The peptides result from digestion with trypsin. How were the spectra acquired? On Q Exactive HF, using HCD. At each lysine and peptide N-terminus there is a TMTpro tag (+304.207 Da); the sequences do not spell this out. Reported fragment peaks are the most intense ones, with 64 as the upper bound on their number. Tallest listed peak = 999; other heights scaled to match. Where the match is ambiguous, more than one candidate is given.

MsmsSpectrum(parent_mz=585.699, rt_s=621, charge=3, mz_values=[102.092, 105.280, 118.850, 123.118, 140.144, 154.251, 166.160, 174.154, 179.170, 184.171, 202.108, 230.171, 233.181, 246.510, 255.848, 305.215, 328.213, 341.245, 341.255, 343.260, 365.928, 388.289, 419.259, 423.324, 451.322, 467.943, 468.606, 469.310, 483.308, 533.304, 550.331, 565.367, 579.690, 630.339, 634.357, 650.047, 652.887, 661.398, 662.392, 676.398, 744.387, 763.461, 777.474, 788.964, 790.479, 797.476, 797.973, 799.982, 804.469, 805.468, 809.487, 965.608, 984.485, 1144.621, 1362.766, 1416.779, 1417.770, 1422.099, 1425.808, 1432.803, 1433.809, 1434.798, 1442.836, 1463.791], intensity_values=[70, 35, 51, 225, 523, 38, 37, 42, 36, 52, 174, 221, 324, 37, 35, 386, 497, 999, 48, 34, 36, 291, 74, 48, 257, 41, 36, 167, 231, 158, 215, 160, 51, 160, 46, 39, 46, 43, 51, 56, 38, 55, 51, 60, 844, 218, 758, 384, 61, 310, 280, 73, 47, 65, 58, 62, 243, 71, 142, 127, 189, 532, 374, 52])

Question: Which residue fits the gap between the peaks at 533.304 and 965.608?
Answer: Subtraction gives 432.304, which matches the residue mass of lysine (K) with a TMTpro tag (432.302).

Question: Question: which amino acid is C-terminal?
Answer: Residue: lysine (K).

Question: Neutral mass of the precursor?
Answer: First m/z − 1.00728, then × 3: 1754.075 Da.

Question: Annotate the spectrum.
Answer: {"451.322": "y1", "565.367": "y2", "790.479": "y4", "419.259": "b1", "533.304": "b2", "965.608": "b3", "483.308": "b3^2", "652.887": "b6^2", "676.398": "y3-NH3", "579.690": "precursor-H2O^3", "305.215": "tag ion"}

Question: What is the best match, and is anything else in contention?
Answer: {"NNKPQNK": "95%"}

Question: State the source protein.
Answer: Disintegrin and metalloproteinase domain-containing protein 7 (Adam7, O35227), residues 215 to 221.

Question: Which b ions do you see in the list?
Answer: b1, b2, b3 and b6.